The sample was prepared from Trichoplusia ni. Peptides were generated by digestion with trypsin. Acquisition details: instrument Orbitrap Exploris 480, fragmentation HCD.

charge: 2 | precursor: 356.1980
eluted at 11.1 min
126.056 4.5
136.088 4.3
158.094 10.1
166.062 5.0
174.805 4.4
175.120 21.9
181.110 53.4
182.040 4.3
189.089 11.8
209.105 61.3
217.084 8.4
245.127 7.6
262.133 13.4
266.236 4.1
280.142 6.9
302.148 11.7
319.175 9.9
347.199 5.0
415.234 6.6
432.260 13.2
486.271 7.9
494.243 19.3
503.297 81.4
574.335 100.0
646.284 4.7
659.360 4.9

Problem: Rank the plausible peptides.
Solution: HAALGSR - 0.99

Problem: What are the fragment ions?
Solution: y1-NH3 (158.094), y1 (175.120), a2 (181.110), b2 (209.105), y2-NH3 (245.127), b3-H2O (262.133), b3 (280.142), y3-NH3 (302.148), y3 (319.175), p-H2O++ (347.199), y4-NH3 (415.234), y4 (432.260), y5-NH3 (486.271), y5 (503.297), y6 (574.335)

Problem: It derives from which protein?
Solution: Forkhead box protein K1 (LOC113508737, A0A7E5X527), residues 543 to 549.

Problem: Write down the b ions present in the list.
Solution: b2 and b3.

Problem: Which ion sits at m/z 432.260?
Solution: The signal at m/z 432.260 is annotated y4: the last 4 residues (LGSR), charge 1+.

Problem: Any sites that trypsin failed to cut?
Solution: None.